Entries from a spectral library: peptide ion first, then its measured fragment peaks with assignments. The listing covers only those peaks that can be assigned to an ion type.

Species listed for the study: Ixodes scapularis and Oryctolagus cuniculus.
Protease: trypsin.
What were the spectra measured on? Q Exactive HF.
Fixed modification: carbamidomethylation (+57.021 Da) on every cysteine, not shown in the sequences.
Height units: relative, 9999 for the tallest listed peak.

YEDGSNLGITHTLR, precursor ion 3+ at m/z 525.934
```
110.0723 / 1096 "Imm-H"
136.0767 / 9999 "Imm-Y"
175.1200 / 3131 "y1"
265.1198 / 5604 "a2"
288.2039 / 935 "y2"
293.1156 / 1416 "b2"
389.2522 / 1005 "y3"
399.2353 / 749 "y7++"
627.3608 / 4938 "y5"
633.8301 / 1071 "y12-NH3++"
642.3409 / 932 "y12++"
740.4526 / 1296 "y6"
779.4524 / 907 "y7-H2O"
797.4690 / 7218 "y7"
910.5535 / 958 "y8"
```
Assignment confidence: 0.99

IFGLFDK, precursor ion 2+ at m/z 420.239
```
84.0816 / 239 "Imm-K-NH3"
86.0973 / 9999 "Imm-L/I"
120.0817 / 3593 "Imm-F"
129.1032 / 275 "y1-H2O"
130.0870 / 262 "y1-NH3"
143.1185 / 215 "internal GL-CO"
147.1136 / 510 "y1"
171.1137 / 165 "internal GL"
205.0985 / 111 "internal FG"
233.1663 / 3139 "a2"
261.1612 / 370 "b2"
262.1411 / 619 "y2"
318.1833 / 295 "b3"
409.2097 / 472 "y3"
522.2954 / 107 "y4"
579.3176 / 908 "y5"
726.3881 / 176 "y6"
```
Assignment confidence: 0.99

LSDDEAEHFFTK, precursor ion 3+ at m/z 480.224
```
102.0559 / 1343 "Imm-E"
120.0818 / 9999 "Imm-F"
129.1032 / 3750 "y1-H2O"
130.0874 / 1643 "y1-NH3"
147.1138 / 2153 "y1"
173.1297 / 3818 "a2"
201.1248 / 2385 "b2"
248.1622 / 1295 "y2"
395.2321 / 1199 "y3"
542.3004 / 1171 "y4"
562.2603 / 1056 "y9++"
663.2913 / 1366 "y11++"
679.3593 / 1356 "y5"
```
Assignment confidence: 0.99

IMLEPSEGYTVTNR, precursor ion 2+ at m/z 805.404
```
136.0770 / 401 "Imm-Y"
175.1203 / 1345 "y1"
215.1405 / 727 "internal LE-CO"
217.1385 / 5512 "a2"
243.1356 / 1905 "internal LE"
245.1335 / 7343 "b2"
358.2183 / 1815 "b3"
374.1764 / 1288 "internal MLE"
390.2126 / 1029 "y3"
459.2682 / 564 "a4"
487.2614 / 583 "b4"
489.2834 / 666 "y4"
562.2772 / 2424 "y10++"
590.3303 / 1532 "y5"
753.3963 / 644 "y6"
810.4161 / 2605 "y7"
939.4589 / 1133 "y8"
1026.4924 / 1218 "y9"
1105.5295 / 386 "y10-H2O"
1123.5466 / 9999 "y10"
1234.5734 / 388 "y11-H2O"
1252.5944 / 963 "y11"
1365.6818 / 705 "y12"
```
Assignment confidence: 0.99

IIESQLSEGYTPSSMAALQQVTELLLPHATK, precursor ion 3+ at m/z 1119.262
```
235.1214 / 1324 "internal PH"
243.1357 / 643 "internal IE"
319.2002 / 695 "y3"
327.1313 / 1230 "internal ESQ-H2O"
329.1847 / 654 "internal SQL"
345.1435 / 588 "internal ESQ"
356.2209 / 555 "b3"
425.2423 / 633 "b4-H2O"
456.2583 / 570 "y4"
458.2290 / 911 "internal IESQ"
535.3018 / 768 "y5-H2O"
545.2430 / 597 "internal PSSMAA"
553.3127 / 9999 "y5"
571.3138 / 1446 "b5"
666.3974 / 3410 "y6"
684.4038 / 979 "b6"
779.4860 / 1435 "y7"
892.5740 / 1254 "y8"
1021.6061 / 562 "y9"
1068.0999 / 1007 "y20++"
1122.6703 / 2289 "y10"
1221.7444 / 1128 "y11"
1332.7587 / 543 "y12-NH3"
1349.7823 / 1085 "y12"
1460.8147 / 681 "y13-NH3"
1477.8438 / 823 "y13"
1590.9529 / 864 "y14"
1661.9685 / 645 "y15"
1733.0051 / 590 "y16"
```
Assignment confidence: 0.98